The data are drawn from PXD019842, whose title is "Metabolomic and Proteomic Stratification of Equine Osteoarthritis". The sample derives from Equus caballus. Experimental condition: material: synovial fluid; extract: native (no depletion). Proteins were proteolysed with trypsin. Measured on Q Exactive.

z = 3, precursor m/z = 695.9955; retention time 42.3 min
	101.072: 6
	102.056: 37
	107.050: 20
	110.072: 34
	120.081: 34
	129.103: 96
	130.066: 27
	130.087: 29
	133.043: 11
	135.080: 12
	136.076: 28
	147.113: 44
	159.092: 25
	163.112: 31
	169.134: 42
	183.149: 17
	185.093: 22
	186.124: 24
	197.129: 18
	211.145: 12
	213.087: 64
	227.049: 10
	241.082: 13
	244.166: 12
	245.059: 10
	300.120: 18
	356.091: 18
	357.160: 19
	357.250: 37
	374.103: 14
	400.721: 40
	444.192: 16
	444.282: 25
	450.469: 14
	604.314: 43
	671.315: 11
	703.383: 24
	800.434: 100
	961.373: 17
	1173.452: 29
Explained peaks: [(147.113, "y1"), (357.250, "y3"), (444.282, "y4"), (604.314, "y5"), (703.383, "y6"), (800.434, "y7"), (400.721, "y7(2+)"), (245.059, "b2"), (374.103, "b3"), (961.373, "b8"), (1173.452, "b10"), (129.103, "y1-H2O"), (130.087, "y1-NH3"), (227.049, "b2-H2O"), (356.091, "b3-H2O"), (169.134, "int. PV-CO"), (183.149, "int. LP-CO"), (185.093, "int. SP"), (186.124, "int. GK"), (197.129, "int. PV"), (211.145, "int. LP"), (213.087, "int. PD"), (300.120, "int. SPD"), (357.160, "int. PVC[Carbamidomethyl]"), (444.192, "int. PVC[Carbamidomethyl]S"), (102.056, "immonium E"), (133.043, "immonium C(cam)"), (159.092, "immonium W")]
Sequence: C[Pyro-carbamidomethyl]TEEGKWSPDLPVC[Carbamidomethyl]SPIK
Probability correct: 0.75
Measured neutral mass: 2084.965 Da